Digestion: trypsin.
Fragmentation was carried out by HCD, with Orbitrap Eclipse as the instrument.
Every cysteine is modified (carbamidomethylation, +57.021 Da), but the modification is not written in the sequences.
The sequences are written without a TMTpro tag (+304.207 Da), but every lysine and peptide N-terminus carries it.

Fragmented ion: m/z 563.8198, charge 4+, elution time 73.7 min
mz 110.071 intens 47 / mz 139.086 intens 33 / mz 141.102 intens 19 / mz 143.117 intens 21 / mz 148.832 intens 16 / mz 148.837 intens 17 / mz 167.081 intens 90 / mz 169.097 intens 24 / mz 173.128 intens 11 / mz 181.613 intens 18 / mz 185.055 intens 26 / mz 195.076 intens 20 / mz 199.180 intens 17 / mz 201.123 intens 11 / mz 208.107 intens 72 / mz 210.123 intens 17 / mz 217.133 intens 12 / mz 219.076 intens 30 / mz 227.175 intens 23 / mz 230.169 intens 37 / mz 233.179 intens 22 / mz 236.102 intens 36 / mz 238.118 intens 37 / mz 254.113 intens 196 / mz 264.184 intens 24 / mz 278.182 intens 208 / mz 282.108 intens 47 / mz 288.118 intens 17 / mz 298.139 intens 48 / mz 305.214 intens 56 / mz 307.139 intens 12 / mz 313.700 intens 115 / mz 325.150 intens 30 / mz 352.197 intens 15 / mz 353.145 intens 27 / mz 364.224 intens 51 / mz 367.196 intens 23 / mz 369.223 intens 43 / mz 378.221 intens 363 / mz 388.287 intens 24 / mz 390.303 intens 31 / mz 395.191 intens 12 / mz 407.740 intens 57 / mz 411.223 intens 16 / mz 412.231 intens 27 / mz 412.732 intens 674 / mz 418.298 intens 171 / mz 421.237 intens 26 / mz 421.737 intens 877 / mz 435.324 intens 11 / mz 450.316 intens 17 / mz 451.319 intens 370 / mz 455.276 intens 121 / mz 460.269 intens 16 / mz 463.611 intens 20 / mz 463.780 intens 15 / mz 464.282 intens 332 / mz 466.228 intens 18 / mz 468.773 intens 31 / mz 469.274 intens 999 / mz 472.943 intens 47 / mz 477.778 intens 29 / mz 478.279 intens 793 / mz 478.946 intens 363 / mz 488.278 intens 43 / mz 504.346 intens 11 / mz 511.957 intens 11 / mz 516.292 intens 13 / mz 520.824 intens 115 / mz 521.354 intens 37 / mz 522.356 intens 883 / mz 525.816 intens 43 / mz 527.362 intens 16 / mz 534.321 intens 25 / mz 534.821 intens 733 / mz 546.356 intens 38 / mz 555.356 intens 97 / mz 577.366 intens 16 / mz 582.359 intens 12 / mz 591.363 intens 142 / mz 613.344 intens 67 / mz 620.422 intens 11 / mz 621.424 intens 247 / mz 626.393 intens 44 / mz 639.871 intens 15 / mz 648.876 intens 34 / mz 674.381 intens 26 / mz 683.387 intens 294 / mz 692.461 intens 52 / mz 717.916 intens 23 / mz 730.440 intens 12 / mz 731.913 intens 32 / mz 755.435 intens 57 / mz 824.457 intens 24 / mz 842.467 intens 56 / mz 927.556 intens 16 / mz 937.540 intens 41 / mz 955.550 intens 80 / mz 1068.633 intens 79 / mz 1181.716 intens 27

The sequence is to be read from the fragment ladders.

The precursor sits at m/z 563.8198 with charge 4+, so the neutral mass is 2251.250 Da.

y series from the C-terminal end, starting value H2O + H+ (19.018):
y1 451.319: +432.301 = K(+304.21)
y2 522.356: +71.037 = A
y3 621.424: +99.068 = V
y4 692.461: +71.037 = A
Between the last y ion and the whole peptide (MH+): 1559.80 = a gap (residues unknown)

b ladder as read from the N-terminus, with a proton (1.007) as the base:
b1 418.298: +417.291 = L/I with the terminal +304.21
b2 555.356: +137.058 = H
b3 626.393: +71.037 = A
b4 755.435: +129.042 = E
b5 842.467: +87.032 = S
b6 955.550: +113.083 = L/I
b7 1068.633: +113.083 = L/I
b8 1181.716: +113.083 = L/I

Joining the ladders at b 1181.716 and y 692.461: 379.09 = a gap (residues unknown)

Sequence with mass gaps: LHAESLLL[gap 379.09]AVAK. Read L as L or I.

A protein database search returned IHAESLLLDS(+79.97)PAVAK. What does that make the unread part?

379.09 = DS(+79.97)P (calculated 379.078)
The peptide's calculated mass is 2251.247 Da.

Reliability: very strong, 99%
Fragment annotation:
451.319  y1
522.356  y2
621.424  y3
692.461  y4
418.298  b1
555.356  b2
278.182  b2^2
626.393  b3
313.700  b3^2
755.435  b4
378.221  b4^2
842.467  b5
421.737  b5^2
955.550  b6
478.279  b6^2
1068.633  b7
534.821  b7^2
1181.716  b8
591.363  b8^2
648.876  b9^2
504.346  y2-H2O
824.457  b5-H2O
412.732  b5-H2O^2
937.540  b6-H2O
469.274  b6-H2O^2
525.816  b7-H2O^2
582.359  b8-H2O^2
639.871  b9-H2O^2
683.387  b10-H3PO4^2
731.913  b11-H3PO4^2
390.303  a1
527.362  a2
927.556  a6
141.102  int. PA-CO
169.097  int. PA
173.128  int. SL-CO
199.180  int. LL-CO
201.123  int. SL
227.175  int. LL
288.118  int. AES
110.071  imm(H)
305.214  tag ion